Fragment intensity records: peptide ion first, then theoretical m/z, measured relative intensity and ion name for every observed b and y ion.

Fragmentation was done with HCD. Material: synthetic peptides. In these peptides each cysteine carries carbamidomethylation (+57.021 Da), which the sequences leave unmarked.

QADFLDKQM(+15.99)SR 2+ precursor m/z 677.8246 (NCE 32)
<peaks>
{"mz": 175.119, "int": 28} <y1>
{"mz": 200.103, "int": 29} <b2>
{"mz": 262.151, "int": 16} <y2>
{"mz": 315.130, "int": 33} <b3>
{"mz": 333.174, "int": 13} <y5²⁺>
{"mz": 390.687, "int": 10} <y6²⁺>
{"mz": 409.186, "int": 16} <y3>
{"mz": 447.229, "int": 14} <y7²⁺>
{"mz": 462.198, "int": 14} <b4>
{"mz": 520.763, "int": 48} <y8²⁺>
{"mz": 537.245, "int": 35} <y4>
{"mz": 575.282, "int": 5} <b5>
{"mz": 578.277, "int": 29} <y9²⁺>
{"mz": 613.795, "int": 26} <y10²⁺>
{"mz": 665.340, "int": 65} <y5>
{"mz": 780.367, "int": 100} <y6>
{"mz": 818.404, "int": 5} <b7>
{"mz": 893.451, "int": 45} <y7>
{"mz": 1040.519, "int": 27} <y8>
{"mz": 1155.546, "int": 42} <y9>
</peaks>

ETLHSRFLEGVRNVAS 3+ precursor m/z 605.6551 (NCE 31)
<peaks>
{"mz": 106.050, "int": 26} <y1>
{"mz": 177.087, "int": 10} <y2>
{"mz": 231.098, "int": 15} <b2>
{"mz": 362.690, "int": 5} <b6²⁺>
{"mz": 436.225, "int": 10} <b7²⁺>
{"mz": 481.241, "int": 6} <b4>
{"mz": 492.767, "int": 6} <b8²⁺>
{"mz": 546.299, "int": 6} <y5>
{"mz": 557.288, "int": 8} <b9²⁺>
{"mz": 568.273, "int": 3} <b5>
{"mz": 624.346, "int": 8} <y11²⁺>
{"mz": 645.368, "int": 3} <y6>
{"mz": 667.862, "int": 88} <y12²⁺>
{"mz": 702.389, "int": 24} <y7>
{"mz": 724.374, "int": 3} <b6>
{"mz": 736.392, "int": 100} <y13²⁺>
{"mz": 770.405, "int": 6} <b13²⁺>
{"mz": 792.934, "int": 51} <y14²⁺>
{"mz": 819.939, "int": 9} <b14²⁺>
{"mz": 831.432, "int": 20} <y8>
{"mz": 843.458, "int": 10} <y15²⁺>
{"mz": 855.458, "int": 16} <b15²⁺>
{"mz": 944.516, "int": 3} <y9>
{"mz": 1091.584, "int": 2} <y10>
</peaks>

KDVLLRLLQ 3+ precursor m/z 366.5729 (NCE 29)
<peaks>
{"mz": 147.076, "int": 43} <y1>
{"mz": 244.129, "int": 18} <b2>
{"mz": 260.160, "int": 5} <y2>
{"mz": 343.198, "int": 41} <b3>
{"mz": 363.237, "int": 100} <b6²⁺>
{"mz": 419.779, "int": 72} <b7²⁺>
{"mz": 456.282, "int": 19} <b4>
{"mz": 476.321, "int": 28} <b8²⁺>
{"mz": 529.346, "int": 13} <y4>
{"mz": 569.366, "int": 2} <b5>
{"mz": 642.430, "int": 11} <y5>
{"mz": 725.467, "int": 14} <b6>
{"mz": 755.514, "int": 1} <y6>
{"mz": 838.551, "int": 16} <b7>
</peaks>

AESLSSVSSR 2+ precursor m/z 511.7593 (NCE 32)
<peaks>
{"mz": 175.119, "int": 3} <y1>
{"mz": 201.087, "int": 44} <b2>
{"mz": 262.151, "int": 3} <y2>
{"mz": 288.119, "int": 23} <b3>
{"mz": 349.183, "int": 14} <y3>
{"mz": 448.251, "int": 11} <y4>
{"mz": 488.235, "int": 1} <b5>
{"mz": 535.283, "int": 31} <y5>
{"mz": 622.315, "int": 100} <y6>
{"mz": 735.400, "int": 22} <y7>
{"mz": 822.432, "int": 86} <y8>
{"mz": 951.474, "int": 2} <y9>
</peaks>

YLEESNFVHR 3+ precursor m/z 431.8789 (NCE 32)
<peaks>
{"mz": 156.593, "int": 3} <y2²⁺>
{"mz": 175.119, "int": 70} <y1>
{"mz": 206.127, "int": 2} <y3²⁺>
{"mz": 277.155, "int": 17} <b2>
{"mz": 279.661, "int": 7} <y4²⁺>
{"mz": 312.178, "int": 100} <y2>
{"mz": 336.682, "int": 5} <y5²⁺>
{"mz": 380.198, "int": 15} <y6²⁺>
{"mz": 406.197, "int": 4} <b3>
{"mz": 411.246, "int": 75} <y3>
{"mz": 444.720, "int": 5} <y7²⁺>
{"mz": 509.241, "int": 7} <y8²⁺>
{"mz": 535.240, "int": 2} <b4>
{"mz": 558.315, "int": 45} <y4>
{"mz": 565.783, "int": 4} <y9²⁺>
{"mz": 672.358, "int": 27} <y5>
{"mz": 759.390, "int": 64} <y6>
{"mz": 888.432, "int": 32} <y7>
{"mz": 1017.475, "int": 8} <y8>
</peaks>

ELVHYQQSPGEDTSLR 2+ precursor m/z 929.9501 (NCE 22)
<peaks>
{"mz": 175.119, "int": 10} <y1>
{"mz": 243.134, "int": 9} <b2>
{"mz": 342.202, "int": 3} <b3>
{"mz": 375.235, "int": 3} <y3>
{"mz": 476.283, "int": 32} <y4>
{"mz": 479.261, "int": 36} <b4>
{"mz": 591.310, "int": 11} <y5>
{"mz": 642.325, "int": 31} <b5>
{"mz": 759.353, "int": 100} <y13²⁺>
{"mz": 770.383, "int": 18} <b6>
{"mz": 808.887, "int": 34} <y14²⁺>
{"mz": 865.429, "int": 7} <y15²⁺>
{"mz": 874.427, "int": 55} <y8>
{"mz": 898.442, "int": 24} <b7>
{"mz": 961.458, "int": 41} <y9>
{"mz": 985.474, "int": 32} <b8>
{"mz": 1089.517, "int": 18} <y10>
{"mz": 1217.576, "int": 29} <y11>
{"mz": 1268.591, "int": 4} <b11>
{"mz": 1380.639, "int": 34} <y12>
{"mz": 1383.618, "int": 12} <b12>
{"mz": 1517.698, "int": 7} <y13>
{"mz": 1684.781, "int": 3} <b15>
</peaks>

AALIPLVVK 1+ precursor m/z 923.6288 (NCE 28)
<peaks>
{"mz": 246.181, "int": 3} <y2>
{"mz": 256.166, "int": 26} <b3>
{"mz": 345.250, "int": 6} <y3>
{"mz": 369.250, "int": 13} <b4>
{"mz": 466.302, "int": 6} <b5>
{"mz": 555.386, "int": 100} <y5>
{"mz": 579.386, "int": 6} <b6>
{"mz": 668.471, "int": 4} <y6>
{"mz": 678.455, "int": 12} <b7>
{"mz": 777.523, "int": 5} <b8>
{"mz": 781.555, "int": 3} <y7>
</peaks>